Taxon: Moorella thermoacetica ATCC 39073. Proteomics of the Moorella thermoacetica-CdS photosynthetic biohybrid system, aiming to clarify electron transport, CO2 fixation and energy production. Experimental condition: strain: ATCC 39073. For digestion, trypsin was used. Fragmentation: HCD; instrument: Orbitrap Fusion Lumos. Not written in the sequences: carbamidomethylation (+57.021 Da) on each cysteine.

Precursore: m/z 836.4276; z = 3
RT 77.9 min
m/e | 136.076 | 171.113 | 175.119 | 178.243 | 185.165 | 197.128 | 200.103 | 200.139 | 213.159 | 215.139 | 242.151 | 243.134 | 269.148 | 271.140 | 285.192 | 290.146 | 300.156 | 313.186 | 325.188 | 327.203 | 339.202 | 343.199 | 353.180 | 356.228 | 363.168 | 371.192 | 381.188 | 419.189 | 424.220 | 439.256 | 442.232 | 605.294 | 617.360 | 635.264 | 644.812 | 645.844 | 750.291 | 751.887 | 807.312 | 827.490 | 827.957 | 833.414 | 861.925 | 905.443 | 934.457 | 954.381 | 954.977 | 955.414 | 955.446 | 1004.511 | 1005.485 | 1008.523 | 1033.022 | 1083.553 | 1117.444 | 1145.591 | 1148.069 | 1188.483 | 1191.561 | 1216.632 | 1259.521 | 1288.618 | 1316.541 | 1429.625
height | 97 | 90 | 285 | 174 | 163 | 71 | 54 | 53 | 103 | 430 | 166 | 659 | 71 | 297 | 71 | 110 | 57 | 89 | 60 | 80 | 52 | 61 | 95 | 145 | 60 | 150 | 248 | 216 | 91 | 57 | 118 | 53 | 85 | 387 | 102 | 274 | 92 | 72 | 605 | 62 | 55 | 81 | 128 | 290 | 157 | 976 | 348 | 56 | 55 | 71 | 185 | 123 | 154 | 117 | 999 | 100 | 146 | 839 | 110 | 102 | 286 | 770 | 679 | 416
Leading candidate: LVETGVVSGYPDGTFRPDLEVTR
P(correct): 0.99
Monoisotopic mass: 2506.2704 Da | Explained intensity: 19% | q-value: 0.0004 | From protein: SLH domain-containing protein (Moth_2145, Q2RGK4) | Residues: 460-482 | Neutral mass: 2506.261 Da | Order taken from the database: L1-V2, P11-D12, G13-D18, L19-T22
Peak assignments:
136.08 imm. Y
175.12 y(1)
185.17 a(2)
213.16 b(2)
617.36 y(5)
645.84 y(11)++
751.89 y(13)++
833.41 y(14)++
861.93 y(15)++
905.44 y(16)++
954.98 y(17)++
1004.51 y(18)++
1033.02 y(19)++
1083.55 y(20)++
1148.07 y(21)++
1216.63 y(10)-NH3
Likely also present: IELGAAYFGDTDEDR, charge 2, m/z 836.38; its peaks: b(2) 243.13, y(2) 290.15, y(3) 419.19, y(5) 635.26, y(6) 750.29, y(7) 807.31, y(8) 954.38, y(9) 1117.44, y(10) 1188.48, y(11) 1259.52, y(12) 1316.54, y(13) 1429.63